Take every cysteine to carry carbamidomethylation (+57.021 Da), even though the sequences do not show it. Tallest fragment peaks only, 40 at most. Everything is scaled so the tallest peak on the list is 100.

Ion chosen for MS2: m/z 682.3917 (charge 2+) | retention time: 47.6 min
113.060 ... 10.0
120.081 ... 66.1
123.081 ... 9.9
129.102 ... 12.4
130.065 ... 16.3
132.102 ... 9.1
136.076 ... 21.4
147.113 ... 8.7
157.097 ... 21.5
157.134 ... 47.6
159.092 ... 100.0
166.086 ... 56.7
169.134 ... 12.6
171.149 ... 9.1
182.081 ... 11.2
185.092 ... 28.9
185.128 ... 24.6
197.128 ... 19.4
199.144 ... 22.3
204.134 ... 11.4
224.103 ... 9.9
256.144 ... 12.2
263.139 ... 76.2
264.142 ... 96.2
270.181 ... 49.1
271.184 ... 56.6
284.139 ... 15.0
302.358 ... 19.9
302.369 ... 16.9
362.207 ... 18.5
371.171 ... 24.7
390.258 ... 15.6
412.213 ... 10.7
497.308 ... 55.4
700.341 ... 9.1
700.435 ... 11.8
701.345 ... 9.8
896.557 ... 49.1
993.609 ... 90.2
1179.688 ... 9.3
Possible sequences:
- SPWPPVVGNLLGK	0.99
PTMs: none
Elemental formula: C65H102N16O16
Mass error: +2.1 ppm
Bonds covered: 6 of 12
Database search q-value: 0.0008
Cleavage: one end was not made by the enzyme
Peak annotations: 129.102 (y_1-H2O) | 147.113 (y_1) | 157.097 (a_2) | 159.092 (Imm-W) | 185.092 (b_2) | 204.134 (y_2) | 371.171 (b_3) | 497.308 (y_10++) | 700.435 (y_7) | 896.557 (y_9) | 993.609 (y_10) | 1179.688 (y_11)

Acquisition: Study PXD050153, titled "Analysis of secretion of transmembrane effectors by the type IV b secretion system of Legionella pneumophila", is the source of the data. The material is from Legionella pneumophila. For digestion, trypsin was used. MS/MS on Q Exactive, fragmentation by HCD.